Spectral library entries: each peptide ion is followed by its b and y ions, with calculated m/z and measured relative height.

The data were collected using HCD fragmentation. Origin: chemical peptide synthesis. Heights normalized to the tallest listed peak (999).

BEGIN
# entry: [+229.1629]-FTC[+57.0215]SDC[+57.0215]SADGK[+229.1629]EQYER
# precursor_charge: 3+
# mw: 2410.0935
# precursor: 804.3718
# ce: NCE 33
mass | rel. int. | label
---: | ---: | ---:
569.806 | 999 | y7 2+
786.370 | 400 | y11 2+
840.376 | 260 | b5
175.119 | 210 | y1
1273.503 | 140 | b9
1118.998 | 120 | b15 2+
377.239 | 100 | b1
595.283 | 90 | y4
1017.938 | 90 | y15 2+
908.916 | 70 | b12 2+
844.395 | 60 | b11 2+
972.945 | 60 | b13 2+
478.286 | 50 | b2
627.320 | 40 | y8 2+
638.317 | 40 | b3
967.414 | 40 | y14 2+
706.354 | 30 | y10 2+
725.349 | 30 | b4
1138.605 | 30 | y7
304.162 | 20 | y2
467.225 | 20 | y3
662.838 | 20 | y9 2+
724.326 | 20 | y5
843.883 | 20 | y12 2+
887.399 | 20 | y13 2+
1000.407 | 20 | b6
1054.477 | 20 | b14 2+
1087.439 | 20 | b7
1158.476 | 10 | b8
1253.632 | 10 | y8
END

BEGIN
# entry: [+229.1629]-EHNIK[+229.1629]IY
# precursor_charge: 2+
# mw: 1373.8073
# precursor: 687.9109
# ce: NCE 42
mass | rel. int. | label
---: | ---: | ---:
610.315 | 999 | b3
359.213 | 929 | b1
652.423 | 619 | y3
496.272 | 599 | b2
723.399 | 350 | b4
540.832 | 330 | b5 2+
879.550 | 230 | y5
1016.609 | 190 | y6
765.507 | 180 | y4
597.374 | 130 | b6 2+
END

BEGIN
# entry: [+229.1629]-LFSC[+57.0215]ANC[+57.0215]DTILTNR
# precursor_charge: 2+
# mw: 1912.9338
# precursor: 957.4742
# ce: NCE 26
mass | rel. int. | label
---: | ---: | ---:
717.425 | 999 | y6
343.254 | 759 | b1
1197.523 | 609 | b8
490.323 | 430 | b2
1571.694 | 330 | y13
175.119 | 260 | y1
1424.626 | 250 | y12
503.294 | 220 | y4
577.355 | 220 | b3
390.210 | 210 | y3
1411.655 | 170 | b10
737.385 | 160 | b4
808.422 | 160 | b5
1106.526 | 140 | y9
1524.739 | 140 | b11
1177.563 | 130 | y10
1337.594 | 120 | y11
1298.571 | 100 | b9
289.162 | 80 | y2
616.378 | 80 | y5
1082.496 | 50 | b7
1739.829 | 50 | b13
786.351 | 40 | y13 2+
1625.786 | 40 | b12
END

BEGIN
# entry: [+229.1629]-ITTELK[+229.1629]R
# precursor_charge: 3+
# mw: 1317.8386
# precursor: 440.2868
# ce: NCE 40
mass | rel. int. | label
---: | ---: | ---:
175.119 | 999 | y1
674.392 | 450 | b4
343.254 | 380 | b1
545.350 | 380 | b3
444.302 | 290 | b2
323.234 | 240 | y3 2+
488.803 | 190 | y6 2+
976.599 | 140 | y6
787.476 | 120 | b5
438.279 | 80 | y5 2+
875.551 | 50 | y5
266.692 | 40 | y2 2+
387.755 | 30 | y4 2+
645.461 | 30 | y3
774.503 | 30 | y4
END

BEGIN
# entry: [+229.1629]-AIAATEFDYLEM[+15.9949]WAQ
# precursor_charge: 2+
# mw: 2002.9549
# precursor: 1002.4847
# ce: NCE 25
mass | rel. int. | label
---: | ---: | ---:
1211.615 | 999 | b9
1048.551 | 948 | b8
1324.699 | 718 | b10
1453.741 | 615 | b11
404.193 | 423 | y3
786.456 | 397 | b6
1600.777 | 346 | b12
933.524 | 320 | b7
147.076 | 307 | y1
551.228 | 269 | y4
556.366 | 256 | b4
218.114 | 231 | y2
657.413 | 205 | b5
414.291 | 167 | b2
485.328 | 154 | b3
680.271 | 128 | y5
793.355 | 64 | y6
301.207 | 51 | b1
956.418 | 38 | y7
END

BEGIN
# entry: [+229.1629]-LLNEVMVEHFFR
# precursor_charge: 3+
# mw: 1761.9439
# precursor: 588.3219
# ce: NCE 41
mass | rel. int. | label
---: | ---: | ---:
343.254 | 999 | b1
699.424 | 759 | b4
570.381 | 509 | b3
456.338 | 460 | b2
606.315 | 270 | y4
798.492 | 250 | b5
735.357 | 210 | y5
834.426 | 210 | y6
965.466 | 210 | y7
175.119 | 190 | y1
469.256 | 160 | y3
322.187 | 90 | y2
303.661 | 80 | y4 2+
929.533 | 80 | b6
1064.535 | 30 | y8
368.182 | 10 | y5 2+
1028.601 | 10 | b7
1157.644 | 10 | b8
END

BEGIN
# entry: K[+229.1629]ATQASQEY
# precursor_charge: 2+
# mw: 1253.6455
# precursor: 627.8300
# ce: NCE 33
mass | rel. int. | label
---: | ---: | ---:
729.446 | 999 | b5
658.409 | 839 | b4
816.478 | 749 | b6
429.302 | 699 | b2
182.081 | 639 | y1
537.293 | 490 | b8 2+
365.226 | 480 | b5 2+
944.536 | 470 | b7
530.350 | 250 | b3
END

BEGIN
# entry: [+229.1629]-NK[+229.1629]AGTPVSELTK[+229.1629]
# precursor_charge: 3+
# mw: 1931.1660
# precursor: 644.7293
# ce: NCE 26
mass | rel. int. | label
---: | ---: | ---:
465.792 | 999 | b5 2+
563.853 | 919 | b7 2+
671.890 | 629 | b9 2+
728.432 | 609 | b10 2+
806.482 | 589 | y5
477.323 | 490 | y2
1002.603 | 430 | y7
501.805 | 340 | y7 2+
590.407 | 330 | y3
607.369 | 300 | b8 2+
930.577 | 270 | b5
376.276 | 230 | y1
719.450 | 180 | y4
778.956 | 170 | b11 2+
415.268 | 100 | b4 2+
351.239 | 80 | b2 2+
386.758 | 70 | b3 2+
905.551 | 70 | y6
514.319 | 40 | b6 2+
829.530 | 40 | b4
1160.672 | 40 | y9
344.213 | 30 | b1
701.471 | 30 | b2
END

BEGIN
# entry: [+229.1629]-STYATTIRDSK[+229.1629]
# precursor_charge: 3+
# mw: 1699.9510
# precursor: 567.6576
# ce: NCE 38
mass | rel. int. | label
---: | ---: | ---:
578.335 | 999 | y3
463.308 | 928 | y2
562.319 | 614 | b8 2+
652.350 | 528 | b4
581.313 | 485 | b3
619.833 | 400 | b9 2+
376.276 | 300 | y1
753.398 | 300 | b5
692.885 | 285 | y10 2+
317.202 | 271 | b1
854.446 | 271 | b6
418.250 | 257 | b2
642.361 | 185 | y9 2+
424.264 | 157 | y5 2+
560.830 | 128 | y8 2+
474.787 | 114 | y6 2+
367.722 | 100 | y4 2+
525.311 | 71 | y7 2+
663.349 | 57 | b10 2+
967.530 | 43 | b7
948.568 | 14 | y6
1049.615 | 14 | y7
1120.652 | 14 | y8
END